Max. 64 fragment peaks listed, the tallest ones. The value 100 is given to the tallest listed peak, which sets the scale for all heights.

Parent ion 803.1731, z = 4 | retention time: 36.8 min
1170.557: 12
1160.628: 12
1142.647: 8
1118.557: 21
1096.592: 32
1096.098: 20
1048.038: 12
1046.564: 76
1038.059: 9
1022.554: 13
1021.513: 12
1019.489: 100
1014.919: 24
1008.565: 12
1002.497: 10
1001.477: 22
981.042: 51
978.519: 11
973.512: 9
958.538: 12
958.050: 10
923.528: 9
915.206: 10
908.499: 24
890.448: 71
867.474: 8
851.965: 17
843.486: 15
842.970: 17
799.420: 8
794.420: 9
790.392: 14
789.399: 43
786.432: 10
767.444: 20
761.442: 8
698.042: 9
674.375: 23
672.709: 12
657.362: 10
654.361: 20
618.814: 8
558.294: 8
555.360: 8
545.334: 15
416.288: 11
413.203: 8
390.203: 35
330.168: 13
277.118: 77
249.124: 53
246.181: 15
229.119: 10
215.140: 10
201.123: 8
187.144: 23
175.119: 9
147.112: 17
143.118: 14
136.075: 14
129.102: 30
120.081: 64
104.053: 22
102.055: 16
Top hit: FELVSVVKKEFKNPSLDMVETDEEAVVK [0.90]
Mods: none
Molecular formula: C144H233N33O47S
Theoretical neutral mass: 3208.6577 Da
Mass error: +1.7 ppm
Bonds covered: 13 of 27
From protein: Uncharacterized protein (Amuc_1099, B2UR40)
Protein's organism: Akkermansia muciniphila
Precursor neutral mass: 3208.663 Da
Fragment assignments:
mz,ion
1019.489,y9
277.118,b2
1046.564,b18++
890.448,y8
120.081,immonium F
249.124,a2
981.042,b17++
789.399,y7
390.203,b3
1096.592,b19++ 13C
129.102,y1-H2O
674.375,y6
1001.477,y9-H2O
104.053,immonium M
1118.557,y10
1096.098,b19++
654.361,b17+++
147.112,y1
102.055,immonium E
246.181,y2
545.334,y5
330.168,int(VET)
1160.628,b20++
978.519,y26+++
416.288,y4
229.119,int(LD)
657.362,b6-H2O
923.528,b16++
698.042,b18+++
1038.059,b18-NH3++
201.123,int(SL)
413.203,int(PSLD)
1142.647,b10-NH3
558.294,b5-H2O

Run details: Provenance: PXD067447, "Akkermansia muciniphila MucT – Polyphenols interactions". Source organism: Akkermansia muciniphila ATCC BAA-835. Conditions of this sample: strain: MucT (ATCC BAA-835); material: cells; medium: basal medium; treatment: vehicle control; time: 21 h. The protease here was trypsin. Spectra were recorded on Orbitrap Exploris 480 using HCD fragmentation.